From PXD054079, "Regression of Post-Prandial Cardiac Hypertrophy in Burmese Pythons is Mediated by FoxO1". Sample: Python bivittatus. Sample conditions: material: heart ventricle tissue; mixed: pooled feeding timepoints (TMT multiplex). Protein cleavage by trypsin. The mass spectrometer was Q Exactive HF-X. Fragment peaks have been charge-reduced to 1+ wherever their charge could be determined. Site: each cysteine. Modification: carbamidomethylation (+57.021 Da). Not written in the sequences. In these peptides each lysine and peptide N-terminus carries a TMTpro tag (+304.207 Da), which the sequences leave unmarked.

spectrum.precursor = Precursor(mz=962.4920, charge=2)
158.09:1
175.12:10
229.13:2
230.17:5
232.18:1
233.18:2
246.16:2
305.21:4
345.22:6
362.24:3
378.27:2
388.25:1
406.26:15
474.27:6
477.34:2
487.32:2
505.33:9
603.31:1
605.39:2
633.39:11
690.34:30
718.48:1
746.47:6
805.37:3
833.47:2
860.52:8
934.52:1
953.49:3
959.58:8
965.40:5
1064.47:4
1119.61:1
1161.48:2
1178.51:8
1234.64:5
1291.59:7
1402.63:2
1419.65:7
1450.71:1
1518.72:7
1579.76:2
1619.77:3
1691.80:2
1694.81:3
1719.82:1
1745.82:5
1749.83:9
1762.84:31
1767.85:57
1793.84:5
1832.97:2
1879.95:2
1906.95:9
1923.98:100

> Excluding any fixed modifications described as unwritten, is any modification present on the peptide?
None to report.

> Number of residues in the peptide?
Number of residues: 14.

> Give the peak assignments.
175.12 y1+ +R, 246.16 y2+ +A, 345.22 y3+ +V, 474.27 y4+ +E, 603.31 y5+ +E, 690.34 y6+ +S, 805.37 y7+ +D, 965.40 y8+ +C, 1064.47 y9+ +V, 1178.51 y10+ +N, 1291.59 y11+ +L, 1419.65 y12+ +Q, 1518.72 y13+ +V, 406.26 b1+ +T, 505.33 b2+ +V, 633.39 b3+ +Q, 746.47 b4+ +L, 860.52 b5+ +N, 959.58 b6+ +V, 1119.61 b7+ +C, 1234.64 b8+ +D, 1450.71 b10+ +SE, 1579.76 b11+ +E, 158.09 y1-NH3+, 229.13 y2-NH3+, 1161.48 y10-NH3+, 1402.63 y12-NH3+, 487.32 b2-H2O+, 378.27 a1+, 477.34 a2+, 605.39 a3+, 718.48 a4+, 953.49 parent-H2O++, 1923.98 parent+, 305.21 whole tag

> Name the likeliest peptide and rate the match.
TVQLNVCDSEEVAR
Estimated confidence: confident

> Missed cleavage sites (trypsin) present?
No site was missed.

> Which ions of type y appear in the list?
y1, y2, y3, y4, y5, y6, y7, y8, y9, y10, y11, y12 and y13.

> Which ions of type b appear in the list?
b1, b2, b3, b4, b5, b6, b7, b8, b10 and b11.